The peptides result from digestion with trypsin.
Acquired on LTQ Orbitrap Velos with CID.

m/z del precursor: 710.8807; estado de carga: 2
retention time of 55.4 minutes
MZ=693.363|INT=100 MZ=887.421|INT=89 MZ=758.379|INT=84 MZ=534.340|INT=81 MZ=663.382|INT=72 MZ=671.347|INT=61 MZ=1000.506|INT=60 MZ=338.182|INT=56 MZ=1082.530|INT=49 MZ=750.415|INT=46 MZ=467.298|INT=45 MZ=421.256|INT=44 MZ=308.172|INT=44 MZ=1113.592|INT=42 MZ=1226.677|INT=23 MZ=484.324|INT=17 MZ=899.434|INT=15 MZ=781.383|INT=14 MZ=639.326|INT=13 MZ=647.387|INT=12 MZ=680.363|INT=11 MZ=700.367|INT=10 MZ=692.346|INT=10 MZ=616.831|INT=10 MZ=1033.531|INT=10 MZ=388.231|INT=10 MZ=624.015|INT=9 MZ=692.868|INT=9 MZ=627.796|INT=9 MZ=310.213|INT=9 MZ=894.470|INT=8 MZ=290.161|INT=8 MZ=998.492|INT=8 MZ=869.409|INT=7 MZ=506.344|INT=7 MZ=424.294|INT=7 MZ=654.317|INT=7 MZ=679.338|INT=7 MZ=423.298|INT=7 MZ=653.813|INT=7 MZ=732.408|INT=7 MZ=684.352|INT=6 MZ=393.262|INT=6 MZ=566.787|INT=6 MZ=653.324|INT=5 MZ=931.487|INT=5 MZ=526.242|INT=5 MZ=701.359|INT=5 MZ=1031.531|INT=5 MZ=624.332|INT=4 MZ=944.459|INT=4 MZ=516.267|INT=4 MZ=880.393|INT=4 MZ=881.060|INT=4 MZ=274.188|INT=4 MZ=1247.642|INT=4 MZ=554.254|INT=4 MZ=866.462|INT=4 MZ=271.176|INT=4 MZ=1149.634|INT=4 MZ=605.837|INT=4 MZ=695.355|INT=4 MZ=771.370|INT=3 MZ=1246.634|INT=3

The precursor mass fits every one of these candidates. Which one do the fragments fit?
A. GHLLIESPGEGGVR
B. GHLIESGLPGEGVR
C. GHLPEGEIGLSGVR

Candidate A, GHLLIESPGEGGVR. In terms of matched b and y ions, the counts are 15 for A, 7 for B and 5 for C.

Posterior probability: 99%
Ion assignments:
mz,ion
274.188,y2
388.231,y4
671.347,y7
758.379,y8
887.421,y9
1000.506,y10
1113.592,y11
1226.677,y12
308.172,b3
421.256,b4
534.340,b5
663.382,b6
750.415,b7
1033.531,b10
1246.634,b13
654.317,y7-NH3
869.409,y9-H2O
290.161,b3-H2O
732.408,b7-H2O
393.262,a4
506.344,a5
1247.642,b13 M+1